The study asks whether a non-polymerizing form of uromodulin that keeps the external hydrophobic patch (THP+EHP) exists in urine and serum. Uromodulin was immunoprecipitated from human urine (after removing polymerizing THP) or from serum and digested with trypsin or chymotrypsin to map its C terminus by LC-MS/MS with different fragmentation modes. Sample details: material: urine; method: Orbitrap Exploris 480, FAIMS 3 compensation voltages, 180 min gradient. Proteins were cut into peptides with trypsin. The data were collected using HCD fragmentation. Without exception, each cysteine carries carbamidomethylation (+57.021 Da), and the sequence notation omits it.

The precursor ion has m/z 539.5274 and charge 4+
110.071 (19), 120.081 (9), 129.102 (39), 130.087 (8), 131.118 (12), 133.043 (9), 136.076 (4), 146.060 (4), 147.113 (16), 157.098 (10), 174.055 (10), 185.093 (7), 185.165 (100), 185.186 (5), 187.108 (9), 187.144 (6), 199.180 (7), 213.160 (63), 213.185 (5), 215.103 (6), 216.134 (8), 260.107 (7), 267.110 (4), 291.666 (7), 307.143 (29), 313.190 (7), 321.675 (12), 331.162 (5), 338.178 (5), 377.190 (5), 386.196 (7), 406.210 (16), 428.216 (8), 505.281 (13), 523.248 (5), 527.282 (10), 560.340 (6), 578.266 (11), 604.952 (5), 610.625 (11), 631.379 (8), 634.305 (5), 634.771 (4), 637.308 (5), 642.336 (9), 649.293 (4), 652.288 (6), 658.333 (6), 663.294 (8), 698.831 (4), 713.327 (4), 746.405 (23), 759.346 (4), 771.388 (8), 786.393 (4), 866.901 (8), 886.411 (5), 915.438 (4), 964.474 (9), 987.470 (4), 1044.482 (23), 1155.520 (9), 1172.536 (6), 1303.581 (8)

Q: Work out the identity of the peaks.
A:
m/z 110.071: H immonium
m/z 129.102: y1-H2O
m/z 130.087: y1-NH3
m/z 133.043: C(cam) immonium
m/z 147.113: y1
m/z 157.098: int(PS-CO)
m/z 185.093: int(PS)
m/z 185.165: a2
m/z 187.108: int(DV-CO)
m/z 213.160: b2
m/z 215.103: int(DV)
m/z 216.134: int(SK)
m/z 260.107: int(MQ)
m/z 267.110: int(EH)
m/z 307.143: y2
m/z 313.190: int(PSK)
m/z 321.675: y5^2+
m/z 331.162: int(SKD)
m/z 377.190: y6-H2O^2+
m/z 386.196: y6^2+
m/z 406.210: y3
m/z 428.216: int(PSKD)
m/z 505.281: y4
m/z 527.282: int(PSKDV)
m/z 578.266: y15^3+
m/z 610.625: y16^3+
m/z 642.336: y5
m/z 652.288: y11^2+
m/z 759.346: y13^2+
m/z 771.388: y6
m/z 866.901: y15^2+
m/z 886.411: y7
m/z 915.438: y16^2+
m/z 987.470: y8
m/z 1044.482: y9
m/z 1155.520: y10-NH3
m/z 1172.536: y10
m/z 1303.581: y11

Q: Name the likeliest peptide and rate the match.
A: VLLPSKDVMQGTDEHVVCK
Estimated probability: 0.99
Alternative assignments: none

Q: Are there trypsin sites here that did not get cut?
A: Yes; the enzyme missed 1, after K6.

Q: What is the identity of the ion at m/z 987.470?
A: The peak at m/z 987.470 is the ion y8, which here means the last 8 residues (TDEHVVCK), charge 1+.